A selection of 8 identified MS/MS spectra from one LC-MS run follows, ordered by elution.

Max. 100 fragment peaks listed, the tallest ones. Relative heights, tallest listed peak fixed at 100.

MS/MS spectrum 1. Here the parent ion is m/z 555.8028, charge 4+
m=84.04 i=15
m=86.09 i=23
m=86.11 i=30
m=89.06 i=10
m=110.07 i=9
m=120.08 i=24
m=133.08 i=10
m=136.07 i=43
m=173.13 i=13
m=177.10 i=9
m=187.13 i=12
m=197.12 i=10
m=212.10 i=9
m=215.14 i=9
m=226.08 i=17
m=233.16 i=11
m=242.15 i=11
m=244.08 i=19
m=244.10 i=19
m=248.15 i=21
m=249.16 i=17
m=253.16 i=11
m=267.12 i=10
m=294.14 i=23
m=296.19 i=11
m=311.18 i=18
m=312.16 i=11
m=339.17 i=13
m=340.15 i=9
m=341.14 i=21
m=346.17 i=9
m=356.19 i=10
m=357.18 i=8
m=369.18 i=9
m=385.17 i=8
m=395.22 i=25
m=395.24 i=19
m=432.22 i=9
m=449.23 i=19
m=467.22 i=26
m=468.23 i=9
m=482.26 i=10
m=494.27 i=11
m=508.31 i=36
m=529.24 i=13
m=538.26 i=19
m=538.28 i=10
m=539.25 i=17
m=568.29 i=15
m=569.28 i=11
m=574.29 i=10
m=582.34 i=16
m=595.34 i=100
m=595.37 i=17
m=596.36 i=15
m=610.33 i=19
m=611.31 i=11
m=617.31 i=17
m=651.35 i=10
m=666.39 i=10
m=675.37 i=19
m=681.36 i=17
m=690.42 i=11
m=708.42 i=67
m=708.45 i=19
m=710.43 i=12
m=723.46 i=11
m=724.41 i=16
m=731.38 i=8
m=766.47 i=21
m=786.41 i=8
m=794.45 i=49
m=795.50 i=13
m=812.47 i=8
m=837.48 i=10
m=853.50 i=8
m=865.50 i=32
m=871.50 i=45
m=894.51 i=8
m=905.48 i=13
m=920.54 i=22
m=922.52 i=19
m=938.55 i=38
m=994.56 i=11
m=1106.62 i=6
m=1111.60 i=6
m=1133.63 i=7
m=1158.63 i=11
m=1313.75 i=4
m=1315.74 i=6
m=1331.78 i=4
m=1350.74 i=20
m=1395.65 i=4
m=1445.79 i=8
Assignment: ENIQALLRPDQAYLSLFTK - high
Bonds covered: 6 of 18 | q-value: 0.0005
Explained peaks:
- y5, 595.34
- y6, 708.42
- y7, 871.50
- b8, 938.55
- y4, 508.31
- b4-H2O, 467.22
- b8-H2O, 920.54
- PDQ internal, 341.14
- b12 2+, 675.37
- b5-H2O, 538.26
- b5-NH3, 539.25
- E-H2O immonium, 84.04
- b3-H2O, 339.17
- y6-H2O, 690.42
- b6-H2O, 651.35
- b3-NH3, 340.15
- b3, 357.18

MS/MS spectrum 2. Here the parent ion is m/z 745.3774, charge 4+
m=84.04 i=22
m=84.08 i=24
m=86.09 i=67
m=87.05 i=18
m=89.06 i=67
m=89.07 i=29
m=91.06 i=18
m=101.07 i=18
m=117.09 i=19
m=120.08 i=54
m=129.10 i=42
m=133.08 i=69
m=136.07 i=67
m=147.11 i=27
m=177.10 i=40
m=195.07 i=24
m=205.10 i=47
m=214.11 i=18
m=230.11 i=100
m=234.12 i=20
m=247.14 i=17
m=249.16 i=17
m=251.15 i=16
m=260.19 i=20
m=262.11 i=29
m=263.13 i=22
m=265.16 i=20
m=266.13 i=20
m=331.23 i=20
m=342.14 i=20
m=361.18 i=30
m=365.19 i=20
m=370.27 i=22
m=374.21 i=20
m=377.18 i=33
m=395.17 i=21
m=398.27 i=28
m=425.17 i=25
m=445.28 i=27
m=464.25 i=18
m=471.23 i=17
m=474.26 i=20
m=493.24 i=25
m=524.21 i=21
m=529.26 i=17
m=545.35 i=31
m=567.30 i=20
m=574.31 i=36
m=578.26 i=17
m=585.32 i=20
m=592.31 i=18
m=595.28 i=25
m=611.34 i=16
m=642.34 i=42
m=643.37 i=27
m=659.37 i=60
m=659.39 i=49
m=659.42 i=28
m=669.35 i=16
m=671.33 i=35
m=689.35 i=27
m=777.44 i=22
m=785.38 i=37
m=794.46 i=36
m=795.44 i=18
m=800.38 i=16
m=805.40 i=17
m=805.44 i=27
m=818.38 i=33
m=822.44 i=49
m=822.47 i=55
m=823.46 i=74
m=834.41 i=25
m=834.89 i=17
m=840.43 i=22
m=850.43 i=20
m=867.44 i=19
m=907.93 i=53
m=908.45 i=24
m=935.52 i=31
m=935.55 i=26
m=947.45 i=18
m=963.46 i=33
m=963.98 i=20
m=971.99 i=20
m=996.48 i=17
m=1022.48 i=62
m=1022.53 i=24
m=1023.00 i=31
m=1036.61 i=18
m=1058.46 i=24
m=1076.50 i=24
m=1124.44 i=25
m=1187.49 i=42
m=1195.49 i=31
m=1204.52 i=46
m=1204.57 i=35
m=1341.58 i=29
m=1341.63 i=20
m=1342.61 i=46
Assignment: KVGIFNYITQFVNIHQEEEDENALK - very high
Bonds covered: 15 of 24 | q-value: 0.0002
Explained peaks:
- L/I immonium, 86.09
- y17 2+, 1022.48
- F immonium, 120.08
- y15 2+, 907.93
- b6, 659.39
- b7, 822.44
- y10, 1204.52
- y10-NH3, 1187.49
- b10-NH3 2+, 574.31
- a7, 794.46
- y6-H2O, 671.33
- TQF internal, 377.18
- y7, 818.38
- y16-NH3 2+, 963.46
- b5, 545.35
- b8, 935.52
- y11, 1341.58
- b4, 398.27
- y4, 445.28
- y6, 689.35
- y14 2+, 834.41
- y9, 1076.50
- y9-H2O, 1058.46
- HQEE internal, 524.21
- HQE internal, 395.17
- NIH internal, 365.19
- y3, 331.23
- y8, 947.45
- y7-H2O, 800.38

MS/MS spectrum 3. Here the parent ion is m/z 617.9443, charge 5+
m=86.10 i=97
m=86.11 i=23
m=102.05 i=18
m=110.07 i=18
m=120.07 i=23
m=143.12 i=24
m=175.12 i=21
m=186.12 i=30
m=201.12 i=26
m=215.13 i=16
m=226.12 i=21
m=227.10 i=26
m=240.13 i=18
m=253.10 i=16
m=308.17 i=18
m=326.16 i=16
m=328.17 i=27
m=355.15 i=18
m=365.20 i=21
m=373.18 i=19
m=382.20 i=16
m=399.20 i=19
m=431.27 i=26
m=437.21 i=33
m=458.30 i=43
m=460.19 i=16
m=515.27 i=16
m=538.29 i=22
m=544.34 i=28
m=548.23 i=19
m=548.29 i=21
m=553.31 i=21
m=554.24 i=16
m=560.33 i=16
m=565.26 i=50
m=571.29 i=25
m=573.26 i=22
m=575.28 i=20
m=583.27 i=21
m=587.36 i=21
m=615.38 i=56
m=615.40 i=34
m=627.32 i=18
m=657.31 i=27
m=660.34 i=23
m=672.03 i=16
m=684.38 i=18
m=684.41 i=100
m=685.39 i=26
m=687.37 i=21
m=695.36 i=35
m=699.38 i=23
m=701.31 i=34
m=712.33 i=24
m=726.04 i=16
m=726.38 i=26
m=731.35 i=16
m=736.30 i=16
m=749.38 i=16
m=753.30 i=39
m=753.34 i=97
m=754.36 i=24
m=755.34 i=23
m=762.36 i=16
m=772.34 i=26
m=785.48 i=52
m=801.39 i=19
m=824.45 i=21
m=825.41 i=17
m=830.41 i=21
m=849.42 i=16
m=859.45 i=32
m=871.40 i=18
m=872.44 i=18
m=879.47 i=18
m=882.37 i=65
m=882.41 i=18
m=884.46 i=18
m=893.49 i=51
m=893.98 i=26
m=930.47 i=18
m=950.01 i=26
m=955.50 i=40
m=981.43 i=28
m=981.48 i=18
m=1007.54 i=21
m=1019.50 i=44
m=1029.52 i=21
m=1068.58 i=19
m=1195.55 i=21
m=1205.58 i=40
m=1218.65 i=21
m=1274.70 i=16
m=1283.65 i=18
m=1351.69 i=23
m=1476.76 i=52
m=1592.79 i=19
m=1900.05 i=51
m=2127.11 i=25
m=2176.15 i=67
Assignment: KEQEAILHLVQTHDLVTYGLIPELIGR - high
Bonds covered: 7 of 26 | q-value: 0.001
Explained peaks:
- y6, 684.41
- L/I immonium, 86.10
- b19, 2176.15
- y4, 458.30
- b19 3+ 13C, 726.38
- b6, 699.38
- y5, 587.36
- b12-NH3 2+, 687.37
- y1, 175.12
- b14 3+, 548.29
- E immonium, 102.05
- b19 3+, 726.04

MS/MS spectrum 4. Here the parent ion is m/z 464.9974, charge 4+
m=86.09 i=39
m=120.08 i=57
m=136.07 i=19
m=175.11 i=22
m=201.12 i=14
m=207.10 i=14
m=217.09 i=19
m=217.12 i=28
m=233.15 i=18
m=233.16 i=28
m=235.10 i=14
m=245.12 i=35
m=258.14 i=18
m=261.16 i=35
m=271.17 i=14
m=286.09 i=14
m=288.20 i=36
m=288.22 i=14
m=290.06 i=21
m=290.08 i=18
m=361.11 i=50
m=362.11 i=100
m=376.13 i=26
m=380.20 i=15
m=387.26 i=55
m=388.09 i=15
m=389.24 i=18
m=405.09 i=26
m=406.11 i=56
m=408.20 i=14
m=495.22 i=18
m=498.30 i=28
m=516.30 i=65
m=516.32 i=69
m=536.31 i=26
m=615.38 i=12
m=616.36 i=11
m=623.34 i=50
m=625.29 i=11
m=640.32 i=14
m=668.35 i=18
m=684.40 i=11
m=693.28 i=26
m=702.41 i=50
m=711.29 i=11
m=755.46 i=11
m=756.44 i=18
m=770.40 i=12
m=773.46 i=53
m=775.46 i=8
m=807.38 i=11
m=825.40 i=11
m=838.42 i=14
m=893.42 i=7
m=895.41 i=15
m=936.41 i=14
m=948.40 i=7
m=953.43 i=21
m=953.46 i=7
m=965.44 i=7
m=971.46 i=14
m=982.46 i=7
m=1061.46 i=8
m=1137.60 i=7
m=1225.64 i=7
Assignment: IFPFYSESLASVEVLR - high
Bonds covered: 7 of 15 | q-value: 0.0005
Explained peaks:
- y4, 516.32
- y7, 773.46
- y6, 702.41
- L/I immonium, 86.09
- b2, 261.16
- a2, 233.16
- y4-H2O, 498.30
- b8-H2O, 953.43
- y7-NH3, 756.44
- b5, 668.35
- b8, 971.46
- PFY internal, 408.20
- y5, 615.38
- y6-H2O, 684.40

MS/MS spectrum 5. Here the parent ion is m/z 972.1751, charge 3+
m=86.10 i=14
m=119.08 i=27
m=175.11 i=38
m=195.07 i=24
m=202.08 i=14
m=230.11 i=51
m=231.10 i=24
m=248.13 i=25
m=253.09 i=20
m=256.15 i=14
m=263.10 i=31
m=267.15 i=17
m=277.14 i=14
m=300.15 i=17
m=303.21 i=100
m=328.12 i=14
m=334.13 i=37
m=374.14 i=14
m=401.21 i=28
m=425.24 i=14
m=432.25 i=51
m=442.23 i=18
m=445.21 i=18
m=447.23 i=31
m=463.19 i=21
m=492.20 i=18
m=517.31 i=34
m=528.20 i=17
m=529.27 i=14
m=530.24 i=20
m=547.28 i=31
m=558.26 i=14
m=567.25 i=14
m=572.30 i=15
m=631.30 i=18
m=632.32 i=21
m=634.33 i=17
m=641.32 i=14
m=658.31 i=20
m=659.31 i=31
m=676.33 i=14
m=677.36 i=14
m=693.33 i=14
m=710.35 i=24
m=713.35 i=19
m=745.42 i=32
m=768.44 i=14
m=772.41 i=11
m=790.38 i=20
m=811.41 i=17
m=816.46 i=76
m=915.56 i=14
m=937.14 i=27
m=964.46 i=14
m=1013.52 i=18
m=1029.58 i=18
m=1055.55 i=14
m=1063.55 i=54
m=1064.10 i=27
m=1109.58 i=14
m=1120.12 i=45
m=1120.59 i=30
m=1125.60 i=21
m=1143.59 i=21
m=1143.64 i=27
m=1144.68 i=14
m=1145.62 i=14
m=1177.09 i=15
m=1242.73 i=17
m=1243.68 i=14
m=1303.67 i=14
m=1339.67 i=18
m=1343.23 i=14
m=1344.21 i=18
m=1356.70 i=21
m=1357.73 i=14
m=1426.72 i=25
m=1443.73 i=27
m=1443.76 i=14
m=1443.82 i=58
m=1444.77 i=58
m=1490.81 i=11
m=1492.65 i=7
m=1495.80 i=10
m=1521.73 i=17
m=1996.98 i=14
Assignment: TQFDALIGNANNLVSNVNNVALDVDKR - high
Bonds covered: 11 of 26 | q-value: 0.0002
Explained peaks:
- y2, 303.21
- y7, 816.46
- y20 2+, 1063.55
- y4, 517.31
- y6, 745.42
- b6-NH3, 659.31
- FDAL internal, 447.23
- y3-NH3, 401.21
- y13-NH3, 1426.72
- y10-H2O, 1125.60
- y12, 1356.70
- b6-H2O, 658.31
- b10-H2O, 1013.52
- b4, 492.20
- y9, 1029.58
- y12-NH3, 1339.67
- y10 2+, 572.30
- L/I immonium, 86.10
- b6, 676.33
- y13, 1443.76

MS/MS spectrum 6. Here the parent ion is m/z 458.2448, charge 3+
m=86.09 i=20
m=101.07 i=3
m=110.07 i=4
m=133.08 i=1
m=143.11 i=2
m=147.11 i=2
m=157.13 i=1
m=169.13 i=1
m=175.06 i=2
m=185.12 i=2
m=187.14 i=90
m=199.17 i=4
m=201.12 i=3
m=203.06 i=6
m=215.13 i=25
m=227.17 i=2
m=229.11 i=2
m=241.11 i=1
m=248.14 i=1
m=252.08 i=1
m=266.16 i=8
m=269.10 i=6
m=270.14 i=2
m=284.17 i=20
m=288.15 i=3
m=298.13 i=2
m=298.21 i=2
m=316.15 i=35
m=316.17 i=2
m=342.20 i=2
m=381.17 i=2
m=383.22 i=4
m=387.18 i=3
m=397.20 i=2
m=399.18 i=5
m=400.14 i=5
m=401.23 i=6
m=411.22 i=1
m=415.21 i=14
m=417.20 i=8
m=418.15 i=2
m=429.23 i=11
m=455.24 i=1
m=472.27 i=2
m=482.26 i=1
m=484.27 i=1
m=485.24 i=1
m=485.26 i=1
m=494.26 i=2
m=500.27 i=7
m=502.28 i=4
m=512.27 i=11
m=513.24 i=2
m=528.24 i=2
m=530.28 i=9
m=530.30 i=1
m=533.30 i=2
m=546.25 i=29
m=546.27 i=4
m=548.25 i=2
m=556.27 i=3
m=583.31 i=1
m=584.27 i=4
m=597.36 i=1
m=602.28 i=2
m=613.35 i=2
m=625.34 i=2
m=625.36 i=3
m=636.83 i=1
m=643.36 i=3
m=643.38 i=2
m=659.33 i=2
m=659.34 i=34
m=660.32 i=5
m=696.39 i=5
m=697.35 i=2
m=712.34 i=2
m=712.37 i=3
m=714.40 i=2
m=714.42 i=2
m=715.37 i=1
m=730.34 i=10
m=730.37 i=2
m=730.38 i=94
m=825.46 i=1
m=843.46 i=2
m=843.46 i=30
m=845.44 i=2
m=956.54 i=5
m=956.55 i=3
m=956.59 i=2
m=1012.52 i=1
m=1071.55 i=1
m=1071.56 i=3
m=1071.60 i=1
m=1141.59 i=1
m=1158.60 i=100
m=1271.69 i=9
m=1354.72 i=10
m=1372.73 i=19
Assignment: TLSDLIAIMMHK - very high
Bonds covered: 9 of 11 | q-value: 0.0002
Explained peaks:
- y10, 1158.60
- y5, 659.34
- y7, 843.46
- y4, 546.25
- b3-H2O, 284.17
- L/I immonium, 86.09
- precursor, 1372.73
- y3, 415.21
- b5-H2O, 512.27
- LSDL internal, 429.23
- y11, 1271.69
- b5, 530.28
- b4, 417.20
- b4-H2O, 399.18
- MMH internal, 400.14
- y8, 956.54
- b7-H2O, 696.39
- a5, 502.28
- b6-H2O, 625.36
- y9, 1071.56
- b6, 643.36
- y6, 730.37
- b7, 714.40
- y4-H2O, 528.24
- y3-H2O, 397.20
- y10-NH3, 1141.59

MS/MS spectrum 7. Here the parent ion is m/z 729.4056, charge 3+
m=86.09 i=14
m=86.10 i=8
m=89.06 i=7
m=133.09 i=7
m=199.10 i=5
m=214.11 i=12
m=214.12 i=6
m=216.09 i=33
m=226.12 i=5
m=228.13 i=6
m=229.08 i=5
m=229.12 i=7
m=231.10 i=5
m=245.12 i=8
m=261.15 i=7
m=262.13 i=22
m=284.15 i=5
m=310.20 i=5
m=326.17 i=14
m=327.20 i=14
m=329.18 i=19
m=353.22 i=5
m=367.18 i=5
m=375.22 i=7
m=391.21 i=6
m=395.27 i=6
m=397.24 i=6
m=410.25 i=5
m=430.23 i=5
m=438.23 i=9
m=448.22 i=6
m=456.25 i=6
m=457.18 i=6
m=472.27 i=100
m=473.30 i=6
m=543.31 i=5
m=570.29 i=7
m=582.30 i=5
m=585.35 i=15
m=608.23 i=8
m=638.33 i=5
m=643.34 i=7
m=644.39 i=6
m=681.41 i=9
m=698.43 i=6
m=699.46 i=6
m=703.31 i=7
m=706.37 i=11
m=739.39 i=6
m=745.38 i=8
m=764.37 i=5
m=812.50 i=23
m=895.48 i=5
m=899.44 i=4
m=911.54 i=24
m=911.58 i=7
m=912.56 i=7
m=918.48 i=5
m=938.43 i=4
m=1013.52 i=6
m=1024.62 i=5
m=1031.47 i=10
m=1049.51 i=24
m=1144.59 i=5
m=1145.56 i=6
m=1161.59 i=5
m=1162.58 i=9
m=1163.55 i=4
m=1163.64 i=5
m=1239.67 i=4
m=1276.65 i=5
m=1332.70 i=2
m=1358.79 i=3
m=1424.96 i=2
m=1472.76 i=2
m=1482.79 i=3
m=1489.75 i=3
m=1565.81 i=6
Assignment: TNLLTYGGGGDLIVNLIPLDK - very high
Bonds covered: 12 of 20 | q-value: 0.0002
Explained peaks:
- y4, 472.27
- b11, 1049.51
- y8, 911.54
- y7, 812.50
- y2, 262.13
- b3, 329.18
- y5, 585.35
- PLD internal, 326.17
- L/I immonium, 86.09
- IVN internal, 327.20
- b6, 706.37
- b11-H2O, 1031.47
- b12, 1162.58
- y6-NH3, 681.41
- b7-H2O, 745.38
- y3, 375.22
- y6, 698.43
- y4-NH3 2+, 228.13
- b12-NH3, 1145.56
- b5, 543.31
- y9, 1024.62

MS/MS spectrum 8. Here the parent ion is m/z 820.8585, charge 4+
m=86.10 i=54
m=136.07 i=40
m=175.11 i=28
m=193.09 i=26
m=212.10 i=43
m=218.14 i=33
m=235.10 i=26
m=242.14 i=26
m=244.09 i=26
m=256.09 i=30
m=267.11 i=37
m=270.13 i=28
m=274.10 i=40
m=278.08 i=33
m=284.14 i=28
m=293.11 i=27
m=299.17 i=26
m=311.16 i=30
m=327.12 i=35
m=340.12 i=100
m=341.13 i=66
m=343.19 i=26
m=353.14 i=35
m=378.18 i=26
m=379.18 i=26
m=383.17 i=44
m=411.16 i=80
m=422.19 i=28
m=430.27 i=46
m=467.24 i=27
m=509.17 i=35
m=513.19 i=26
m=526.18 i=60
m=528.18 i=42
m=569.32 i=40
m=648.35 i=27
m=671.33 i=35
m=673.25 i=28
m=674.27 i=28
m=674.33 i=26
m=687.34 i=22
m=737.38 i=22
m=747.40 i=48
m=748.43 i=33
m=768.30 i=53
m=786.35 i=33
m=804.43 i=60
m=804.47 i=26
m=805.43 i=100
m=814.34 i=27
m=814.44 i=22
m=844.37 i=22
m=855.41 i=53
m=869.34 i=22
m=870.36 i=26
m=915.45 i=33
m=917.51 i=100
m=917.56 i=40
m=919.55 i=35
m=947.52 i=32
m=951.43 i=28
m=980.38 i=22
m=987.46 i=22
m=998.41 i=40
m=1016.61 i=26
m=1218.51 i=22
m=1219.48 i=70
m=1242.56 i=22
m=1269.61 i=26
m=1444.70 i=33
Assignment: [Gln->pyro-Glu]-QNNADFSTILNAYAPNVFVGYETTEC[Carbamidomethyl]C[Carbamidomethyl]AK - high
Bonds covered: 9 of 28 | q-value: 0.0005
Explained peaks:
- b3, 340.12
- b4, 411.16
- b5, 526.18
- L/I immonium, 86.10
- y6, 768.30
- a4, 383.17
- y8, 998.41
- b5-NH3, 509.17
- y2, 218.14
- b6, 673.25
- y3, 378.18
- y7, 869.34
- y8-H2O, 980.38

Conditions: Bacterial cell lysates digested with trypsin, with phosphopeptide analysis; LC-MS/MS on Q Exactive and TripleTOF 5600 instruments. The sample: organism: Helicobacter pylori. Protease for the digest: trypsin.